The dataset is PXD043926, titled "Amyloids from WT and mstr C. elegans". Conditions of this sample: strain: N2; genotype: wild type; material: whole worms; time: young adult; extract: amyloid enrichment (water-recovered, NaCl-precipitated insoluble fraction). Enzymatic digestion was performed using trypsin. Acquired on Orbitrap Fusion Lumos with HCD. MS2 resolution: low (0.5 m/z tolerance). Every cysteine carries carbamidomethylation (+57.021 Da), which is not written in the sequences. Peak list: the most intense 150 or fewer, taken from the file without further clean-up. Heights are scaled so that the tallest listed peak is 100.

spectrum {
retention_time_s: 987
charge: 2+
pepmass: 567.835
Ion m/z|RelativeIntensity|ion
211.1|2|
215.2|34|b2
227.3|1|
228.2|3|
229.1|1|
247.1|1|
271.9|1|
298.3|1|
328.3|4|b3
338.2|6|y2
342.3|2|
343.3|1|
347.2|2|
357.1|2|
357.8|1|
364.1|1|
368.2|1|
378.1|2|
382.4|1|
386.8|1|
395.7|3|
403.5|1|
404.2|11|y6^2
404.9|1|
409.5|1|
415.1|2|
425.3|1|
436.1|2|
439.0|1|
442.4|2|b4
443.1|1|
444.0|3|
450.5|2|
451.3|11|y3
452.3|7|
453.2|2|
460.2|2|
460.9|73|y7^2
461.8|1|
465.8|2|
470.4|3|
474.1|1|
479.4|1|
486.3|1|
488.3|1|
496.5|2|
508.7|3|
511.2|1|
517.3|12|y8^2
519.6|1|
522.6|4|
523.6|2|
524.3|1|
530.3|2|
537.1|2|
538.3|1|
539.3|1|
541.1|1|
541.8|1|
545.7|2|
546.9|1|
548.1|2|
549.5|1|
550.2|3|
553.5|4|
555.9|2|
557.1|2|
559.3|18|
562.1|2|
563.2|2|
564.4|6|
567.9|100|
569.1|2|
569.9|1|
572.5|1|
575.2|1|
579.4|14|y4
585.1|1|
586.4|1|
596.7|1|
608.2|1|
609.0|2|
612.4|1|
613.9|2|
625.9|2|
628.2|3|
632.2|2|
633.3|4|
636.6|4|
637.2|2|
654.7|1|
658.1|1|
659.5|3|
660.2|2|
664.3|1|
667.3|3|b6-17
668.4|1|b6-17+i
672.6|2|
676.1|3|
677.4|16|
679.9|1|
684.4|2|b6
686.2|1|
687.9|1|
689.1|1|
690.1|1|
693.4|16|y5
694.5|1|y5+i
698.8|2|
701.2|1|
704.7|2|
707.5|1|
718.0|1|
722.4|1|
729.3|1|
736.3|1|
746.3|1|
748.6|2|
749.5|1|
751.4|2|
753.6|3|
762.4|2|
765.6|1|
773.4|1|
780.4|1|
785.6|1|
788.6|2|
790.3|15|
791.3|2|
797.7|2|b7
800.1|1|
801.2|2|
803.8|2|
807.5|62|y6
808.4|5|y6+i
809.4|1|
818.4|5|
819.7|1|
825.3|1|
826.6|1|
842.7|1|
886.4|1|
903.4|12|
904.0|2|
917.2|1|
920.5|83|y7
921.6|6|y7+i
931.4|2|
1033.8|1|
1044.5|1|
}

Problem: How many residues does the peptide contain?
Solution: Peptide length = 9 residues.

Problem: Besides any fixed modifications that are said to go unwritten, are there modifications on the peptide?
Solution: No, none to report.

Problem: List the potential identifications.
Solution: TIINNKIYR
Certainty: 0.99

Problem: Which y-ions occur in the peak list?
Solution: y2, y3, y4, y5, y6, y7 and y8.